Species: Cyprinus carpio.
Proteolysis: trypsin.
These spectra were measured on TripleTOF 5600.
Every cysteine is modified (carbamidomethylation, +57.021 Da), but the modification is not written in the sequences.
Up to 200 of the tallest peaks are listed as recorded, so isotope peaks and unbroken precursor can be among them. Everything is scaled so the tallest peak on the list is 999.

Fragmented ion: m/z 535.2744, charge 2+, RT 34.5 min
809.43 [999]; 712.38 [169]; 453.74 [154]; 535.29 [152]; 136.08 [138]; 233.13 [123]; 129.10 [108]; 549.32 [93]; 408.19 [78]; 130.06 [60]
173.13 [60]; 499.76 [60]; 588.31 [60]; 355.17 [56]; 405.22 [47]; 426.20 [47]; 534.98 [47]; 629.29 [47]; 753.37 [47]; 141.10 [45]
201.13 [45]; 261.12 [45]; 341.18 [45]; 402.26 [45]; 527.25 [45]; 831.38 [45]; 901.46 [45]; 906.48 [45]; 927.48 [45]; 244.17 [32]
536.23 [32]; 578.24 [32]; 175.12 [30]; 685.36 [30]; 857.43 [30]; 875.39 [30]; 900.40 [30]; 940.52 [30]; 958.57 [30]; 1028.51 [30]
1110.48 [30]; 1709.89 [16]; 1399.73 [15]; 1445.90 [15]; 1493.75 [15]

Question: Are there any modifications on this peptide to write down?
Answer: Modifications to report: none.

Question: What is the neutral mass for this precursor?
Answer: (m/z − 1.00728) × 2 = 1068.534 Da.

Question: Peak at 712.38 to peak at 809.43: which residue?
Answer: That is a gap of 97.05, so it matches proline (P) (residue mass 97.05).

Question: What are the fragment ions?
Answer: 175.12 y(1), 549.32 y(4), 712.38 y(5), 809.43 y(6), 405.22 y(6)++, 906.48 y(7), 453.74 y(7)++, 261.12 b(2), 233.13 a(2), 408.19 internal-PYF, 136.08 imm(Y)

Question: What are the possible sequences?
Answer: YPPYFVQR
Match confidence: confident